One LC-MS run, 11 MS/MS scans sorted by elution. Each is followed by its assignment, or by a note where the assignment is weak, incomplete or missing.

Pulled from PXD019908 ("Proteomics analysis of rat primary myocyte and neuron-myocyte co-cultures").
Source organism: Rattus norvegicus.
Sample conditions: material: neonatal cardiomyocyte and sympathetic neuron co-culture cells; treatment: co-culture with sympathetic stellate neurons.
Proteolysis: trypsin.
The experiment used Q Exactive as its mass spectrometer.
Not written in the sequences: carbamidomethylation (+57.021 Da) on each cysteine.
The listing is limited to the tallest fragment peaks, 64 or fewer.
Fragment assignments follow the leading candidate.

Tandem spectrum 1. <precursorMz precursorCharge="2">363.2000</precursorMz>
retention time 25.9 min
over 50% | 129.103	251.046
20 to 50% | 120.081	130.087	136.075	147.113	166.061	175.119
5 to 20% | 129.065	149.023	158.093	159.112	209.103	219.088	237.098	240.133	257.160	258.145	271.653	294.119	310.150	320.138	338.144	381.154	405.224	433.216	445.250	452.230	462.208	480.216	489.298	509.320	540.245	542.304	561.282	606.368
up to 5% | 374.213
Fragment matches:
y1-H2O 129.103
y1-NH3 130.087
y1 147.113
a2 209.103
b2-H2O 219.088
b2 237.098
b3 294.119
b4 381.154
b5-H2O 462.208
b5 480.216
y5 489.298
b6-H2O 561.282
Best candidate: (+27.99)-AHGSVVK
Estimated confidence: 0.85
Modifications: formylation on the N-terminus; Calculated monoisotopic mass: 724.3868 Da; Explained intensity: 40%; Cleavages seen: 5 of 6; Organism: Rattus norvegicus; Neutral mass: 724.385 Da

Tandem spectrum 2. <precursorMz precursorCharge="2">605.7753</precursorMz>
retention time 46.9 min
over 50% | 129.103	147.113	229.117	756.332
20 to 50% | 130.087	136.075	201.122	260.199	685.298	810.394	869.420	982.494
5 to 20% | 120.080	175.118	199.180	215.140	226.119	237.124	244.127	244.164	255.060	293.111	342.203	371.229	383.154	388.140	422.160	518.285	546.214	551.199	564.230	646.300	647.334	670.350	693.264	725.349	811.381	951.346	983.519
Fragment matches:
y1-H2O 129.103
y1-NH3 130.087
immonium Y 136.075
y1 147.113
b2-H2O 255.060
y2 260.199
y3-H2O 371.229
b3-H2O 383.154
int EEE 388.140
int YEE 422.160
y4 518.285
b4-H2O 546.214
int YEEE 551.199
b4 564.230
y5 647.334
b5 693.264
y6 810.394
b7 951.346
Best candidate: (+27.99)-EDKYEEEIK
Estimated confidence: 0.75
Neutral mass: 1209.536 Da

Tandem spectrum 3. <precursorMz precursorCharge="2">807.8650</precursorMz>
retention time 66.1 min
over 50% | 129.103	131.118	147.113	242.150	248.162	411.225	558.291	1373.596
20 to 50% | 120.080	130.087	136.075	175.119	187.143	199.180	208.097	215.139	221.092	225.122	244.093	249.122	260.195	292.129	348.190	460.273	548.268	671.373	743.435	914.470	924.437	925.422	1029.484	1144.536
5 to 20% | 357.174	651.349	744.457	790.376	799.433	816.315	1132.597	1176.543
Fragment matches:
immonium F 120.080
y1-H2O 129.103
y1-NH3 130.087
immonium Y 136.075
y1 147.113
b2-NH3 225.122
b2 242.150
int QD 244.093
y2 248.162
b3 357.174
y3 411.225
y4 558.291
y5 671.373
y6 799.433
b7 816.315
y7 914.470
y8 1029.484
y9 1144.536
y11 1373.596
Best candidate: LQDNDDDQLFYTK
Estimated confidence: 0.99
Modifications: none; Calculated monoisotopic mass: 1613.7209 Da; Explained intensity: 56%; Cleavages seen: 11 of 12; Organism: Rattus norvegicus; Neutral mass: 1613.715 Da

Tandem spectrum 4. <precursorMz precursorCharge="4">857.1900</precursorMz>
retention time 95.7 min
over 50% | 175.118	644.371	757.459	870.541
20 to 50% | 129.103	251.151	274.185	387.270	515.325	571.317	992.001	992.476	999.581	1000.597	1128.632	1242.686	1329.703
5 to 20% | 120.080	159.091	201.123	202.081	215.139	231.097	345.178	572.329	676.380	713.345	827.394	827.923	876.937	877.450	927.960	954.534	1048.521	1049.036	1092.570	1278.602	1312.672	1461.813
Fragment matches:
y1 175.118
int VT 201.123
int SN 202.081
int TE 231.097
y2 274.185
b3 345.178
y3 387.270
y4 515.325
y5 644.371
b12^2 713.345
y6 757.459
b14^2 827.394
y14-H2O^2 827.923
y7 870.541
b15^2 876.937
b17^2 992.001
y8 999.581
b18^2 1048.521
y18-H2O^2 1049.036
y9 1128.632
y10 1242.686
y11-NH3 1312.672
y11 1329.703
Best candidate: KTDKPRPEDKDDLDVTELSNEELLEQLVR isolated at M+1
Estimated confidence: 0.98
Modifications: none; Calculated monoisotopic mass: 3423.7369 Da; Explained intensity: 71%; Cleavages seen: 16 of 28; Organism: Rattus norvegicus; Neutral mass: 3424.731 Da (M+1 peak)

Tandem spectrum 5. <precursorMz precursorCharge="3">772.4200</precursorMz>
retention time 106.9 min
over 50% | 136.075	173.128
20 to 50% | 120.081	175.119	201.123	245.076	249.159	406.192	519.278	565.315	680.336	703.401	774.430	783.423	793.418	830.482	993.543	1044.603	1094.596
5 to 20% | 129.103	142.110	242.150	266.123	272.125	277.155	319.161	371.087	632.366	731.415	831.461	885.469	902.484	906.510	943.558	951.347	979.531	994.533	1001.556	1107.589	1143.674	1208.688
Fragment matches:
immonium Y 136.075
int SL-CO 173.128
y1 175.119
int SL 201.123
int LQ 242.150
a2 249.159
int QH 266.123
b2 277.155
y4 565.315
y5 680.336
b6 783.423
y6 793.418
y7 906.510
b8 979.531
y8 993.543
y9 1094.596
b9 1107.589
Best candidate: YLLQHQPVQLTSLLDQYVR isolated at M+1
Estimated confidence: 0.98
Modifications: none; Calculated monoisotopic mass: 2313.2481 Da; Explained intensity: 54%; Cleavages seen: 11 of 18; Neutral mass: 2314.238 Da (M+1 peak)

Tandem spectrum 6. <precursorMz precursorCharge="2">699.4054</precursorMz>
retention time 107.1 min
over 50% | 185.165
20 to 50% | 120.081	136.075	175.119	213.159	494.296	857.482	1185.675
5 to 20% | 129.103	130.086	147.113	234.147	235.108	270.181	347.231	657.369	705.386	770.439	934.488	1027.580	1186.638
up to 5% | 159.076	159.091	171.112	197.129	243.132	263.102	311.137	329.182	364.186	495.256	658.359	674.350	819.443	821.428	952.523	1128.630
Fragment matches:
immonium F 120.081
y1-H2O 129.103
y1-NH3 130.086
immonium Y 136.075
y1 147.113
int GT 159.076
int LG 171.112
a2 185.165
b2 213.159
y2 234.147
b3 270.181
int YF 311.137
int LGTG 329.182
y3 347.231
int SLY 364.186
y4 494.296
y5 657.369
y6 770.439
y7 857.482
y9 1027.580
y10 1128.630
Best candidate: VLGTGLSLYFLSK
Estimated confidence: 0.99
Modifications: none; Calculated monoisotopic mass: 1396.7966 Da; Explained intensity: 74%; Cleavages seen: 10 of 12; Organism: Rattus norvegicus; Neutral mass: 1396.796 Da

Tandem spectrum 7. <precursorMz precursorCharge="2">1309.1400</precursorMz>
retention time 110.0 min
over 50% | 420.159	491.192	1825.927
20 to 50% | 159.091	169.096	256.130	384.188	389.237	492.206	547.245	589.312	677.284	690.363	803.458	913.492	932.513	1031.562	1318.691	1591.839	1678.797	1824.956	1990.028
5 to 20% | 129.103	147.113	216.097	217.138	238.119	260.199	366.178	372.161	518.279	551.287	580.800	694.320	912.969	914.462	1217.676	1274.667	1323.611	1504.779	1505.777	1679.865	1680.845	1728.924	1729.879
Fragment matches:
y1-H2O 129.103
y1 147.113
a2 217.138
int PAS-H2O 238.119
int PAS 256.130
y2 260.199
int PASQ 384.188
y3 389.237
y4 518.279
y5 589.312
y6 690.363
int PASQYF 694.320
y7 803.458
y9 1031.562
y11 1217.676
y12 1318.691
y14 1504.779
y14+i 1505.777
y17 1825.927
Best candidate: MIPASQYFSSGETSVVELTAEELK isolated at M+1
Estimated confidence: 0.98
Modifications: none; Calculated monoisotopic mass: 2615.2677 Da; Explained intensity: 38%; Cleavages seen: 12 of 23; Neutral mass: 2616.265 Da (M+1 peak)

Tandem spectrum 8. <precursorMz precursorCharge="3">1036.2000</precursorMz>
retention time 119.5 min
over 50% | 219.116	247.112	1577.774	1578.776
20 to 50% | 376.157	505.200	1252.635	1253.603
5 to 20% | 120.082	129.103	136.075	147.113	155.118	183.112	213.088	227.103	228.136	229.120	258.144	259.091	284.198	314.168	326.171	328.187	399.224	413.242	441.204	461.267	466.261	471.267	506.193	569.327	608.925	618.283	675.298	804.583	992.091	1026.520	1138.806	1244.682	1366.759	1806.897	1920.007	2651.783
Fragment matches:
y1-H2O 129.103
y1 147.113
b2-CH4SO 183.112
int PD 213.088
a2 219.116
int PE 227.103
int VQ 228.136
int VE 229.120
b2 247.112
y2-NH3 258.144
int EE 259.091
int LAV 284.198
int DLP 326.171
int VLD 328.187
b3 376.157
int EIGV 399.224
int VELA 413.242
y4 461.267
b4 505.200
b5 618.283
b6 675.298
y9 1026.520
y11 1252.635
y14 1577.774
y14+i 1578.776
Best candidate: M(+15.99)VEEIGVELAVLDLPDLPEDELAHSVQK isolated at M+2
Estimated confidence: 0.90
Modifications: oxidation on M1; Calculated monoisotopic mass: 3103.5635 Da; Explained intensity: 71%; Cleavages seen: 10 of 27; Organism: Rattus norvegicus; Neutral mass: 3105.578 Da (M+2 peak)

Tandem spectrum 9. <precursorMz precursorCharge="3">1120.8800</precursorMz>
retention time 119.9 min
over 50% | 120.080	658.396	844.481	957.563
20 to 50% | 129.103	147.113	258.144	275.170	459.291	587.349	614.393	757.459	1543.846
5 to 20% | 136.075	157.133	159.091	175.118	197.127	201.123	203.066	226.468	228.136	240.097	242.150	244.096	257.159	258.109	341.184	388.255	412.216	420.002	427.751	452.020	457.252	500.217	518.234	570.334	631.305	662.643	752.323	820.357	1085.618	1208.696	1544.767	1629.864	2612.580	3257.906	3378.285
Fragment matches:
immonium F 120.080
y1-H2O 129.103
y1 147.113
int SL 201.123
int SD 203.066
int QE-H2O 240.097
int QL 242.150
y2-H2O 257.159
int QE 258.109
y2-NH3 258.144
y2 275.170
y3 388.255
y4 459.291
b5-H2O 500.217
b5 518.234
y5-NH3 570.334
y5 587.349
b6 631.305
y6 658.396
y7 757.459
y8 844.481
y9 957.563
y10 1085.618
y14 1544.767
Best candidate: LGMTDIFSSTQADFTSLSDQEQLSVAQALQK isolated at M+1
Estimated confidence: 0.85
Modifications: none; Calculated monoisotopic mass: 3358.6239 Da; Explained intensity: 69%; Cleavages seen: 13 of 30; Organism: Rattus norvegicus; Neutral mass: 3359.618 Da (M+1 peak)

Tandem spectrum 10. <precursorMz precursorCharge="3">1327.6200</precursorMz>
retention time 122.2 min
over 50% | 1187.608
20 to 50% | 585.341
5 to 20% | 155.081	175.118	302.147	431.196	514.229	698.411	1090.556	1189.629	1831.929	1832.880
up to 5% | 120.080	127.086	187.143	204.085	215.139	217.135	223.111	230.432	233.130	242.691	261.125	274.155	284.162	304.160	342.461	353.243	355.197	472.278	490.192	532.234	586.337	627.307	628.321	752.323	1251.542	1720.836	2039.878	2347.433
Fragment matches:
immonium F 120.080
int GP-CO 127.086
int GP 155.081
y1 175.118
a2 187.143
b2 215.139
int PY-CO 233.130
int PY 261.125
b3-H2O 284.162
y2 304.160
b4-H2O 355.197
int PGFE 431.196
b5 472.278
int PYND 490.192
y5 585.341
y9 1090.556
y10 1187.608
y16 1831.929
Best candidate: TLSAVSSSTDPTSYDGFGPFMPGFETIPYNDLPALER isolated at M+1
Estimated confidence: 0.90
Modifications: none; Calculated monoisotopic mass: 3978.8510 Da; Explained intensity: 64%; Cleavages seen: 8 of 36; Organism: Rattus norvegicus; Neutral mass: 3979.838 Da (M+1 peak)

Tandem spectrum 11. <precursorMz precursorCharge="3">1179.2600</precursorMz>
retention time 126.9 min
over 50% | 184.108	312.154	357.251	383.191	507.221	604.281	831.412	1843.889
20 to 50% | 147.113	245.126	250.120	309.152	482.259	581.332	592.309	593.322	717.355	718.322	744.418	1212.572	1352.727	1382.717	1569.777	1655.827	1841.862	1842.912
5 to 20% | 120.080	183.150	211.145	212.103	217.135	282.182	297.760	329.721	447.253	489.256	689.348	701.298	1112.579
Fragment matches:
immonium F 120.080
y1 147.113
a2 184.108
b2 212.103
int PLA 282.182
b3 309.152
int PVD 312.154
y3 357.251
int APVD 383.191
y9-NH3^2 482.259
int PFFD 507.221
int PVDAVV 581.332
int PPFFD 604.281
b6-NH3 701.298
b6 718.322
y7 744.418
b7 831.412
b10 1112.579
y12 1382.717
y15 1655.827
y17 1841.862
Best candidate: NPPFFDIPLAPVDAVVGESADLECHVTGTQPIK isolated at M+2
Estimated confidence: 0.90
Modifications: only the fixed ones; Calculated monoisotopic mass: 3532.7548 Da; Explained intensity: 67%; Cleavages seen: 11 of 32; Neutral mass: 3534.758 Da (M+2 peak)